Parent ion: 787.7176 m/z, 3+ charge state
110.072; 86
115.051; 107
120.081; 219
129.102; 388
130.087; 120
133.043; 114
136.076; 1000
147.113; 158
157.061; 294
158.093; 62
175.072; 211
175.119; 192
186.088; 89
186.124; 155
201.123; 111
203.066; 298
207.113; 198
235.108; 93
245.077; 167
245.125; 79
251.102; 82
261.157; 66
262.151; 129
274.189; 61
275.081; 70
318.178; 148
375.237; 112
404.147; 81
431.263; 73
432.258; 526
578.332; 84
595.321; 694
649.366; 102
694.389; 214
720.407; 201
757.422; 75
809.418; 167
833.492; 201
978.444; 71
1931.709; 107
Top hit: AYGKPTAC[+57.0215]EYC[+57.0215]NIIAAFIGNK - 0.99
PTMs: carbamidomethylation on C8 and carbamidomethylation on C11
Monoisotopic mass: 2360.1293 Da
Error: +0.7 ppm
Share of listed intensity explained: 44%
Bonds covered: 10 of 20
Measured neutral mass: 2360.131 Da
Annotation: {"120.081": "imm. F", "129.102": "y1-18", "130.087": "y1-17", "133.043": "imm. C(cam)", "136.076": "imm. Y", "147.113": "y1", "207.113": "a2", "235.108": "b2", "261.157": "y2", "318.178": "y3", "431.263": "y4", "578.332": "y5", "649.366": "y6", "720.407": "y7", "833.492": "y8", "978.444": "b9"}

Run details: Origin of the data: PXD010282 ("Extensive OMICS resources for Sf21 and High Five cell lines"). The study's record names Spodoptera frugiperda and Trichoplusia ni. The sample: strain: Sf21; material: cells; extract: tryptic peptides, high pH reversed-phase prefractionated; method: MaxQuant Andromeda peak list, HCD FTMS. Proteins were subjected to digestion with trypsin. Where isotope peaks gave a fragment's charge, it was converted to its singly charged m/z.